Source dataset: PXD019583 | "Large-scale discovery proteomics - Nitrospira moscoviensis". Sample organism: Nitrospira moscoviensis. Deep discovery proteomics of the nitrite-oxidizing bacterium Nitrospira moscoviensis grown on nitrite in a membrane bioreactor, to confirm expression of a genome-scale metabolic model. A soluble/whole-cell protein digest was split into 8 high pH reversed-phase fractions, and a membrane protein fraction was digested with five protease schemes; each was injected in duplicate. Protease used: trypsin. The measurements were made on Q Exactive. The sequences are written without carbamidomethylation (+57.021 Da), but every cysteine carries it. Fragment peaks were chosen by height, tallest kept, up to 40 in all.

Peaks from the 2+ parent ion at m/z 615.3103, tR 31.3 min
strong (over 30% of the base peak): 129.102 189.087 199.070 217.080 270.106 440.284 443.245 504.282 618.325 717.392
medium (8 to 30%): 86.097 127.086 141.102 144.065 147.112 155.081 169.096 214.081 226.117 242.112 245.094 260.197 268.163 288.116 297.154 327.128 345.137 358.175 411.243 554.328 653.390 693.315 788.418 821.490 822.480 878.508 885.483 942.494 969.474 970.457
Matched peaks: 147.112: y1 +K; 260.197: y2 +I; 504.282: y4 +PM[Oxidation]; 618.325: y5 +N; 717.392: y6 +V; 885.483: y8 +PA; 443.245: y8^2; 942.494: y9 +G; 217.080: b2 +DT; 288.116: b3 +A; 345.137: b4 +G; 129.102: y1-H2O; 440.284: y4-CH4SO; 554.328: y5-CH4SO; 653.390: y6-CH4SO; 411.243: y8-CH4SO^2; 878.508: y9-CH4SO; 199.070: b2-H2O; 270.106: b3-H2O; 327.128: b4-H2O; 189.087: a2; 127.086: GP-CO internal; 141.102: PA-CO internal; 155.081: GP internal; 169.096: PA internal; 226.117: AGP internal; 245.094: PM[Oxidation] internal; 268.163: PAV internal; 297.154: AGPA internal; 358.175: PM[Oxidation]I internal; 86.097: L/I immonium
Rank 1: DTAGPAVNPM[Oxidation]IK (very high, 99%)
Molecular formula: C52H88N14O18S; Calculated mass: 1228.6122 Da; Precursor mass error: -5.0 ppm; From protein: K(+)-insensitive pyrophosphate-energized proton pump (hppA, A0A0K2GGC2); Order not shown by the fragments: D1-T2, P5-A6, P9-M10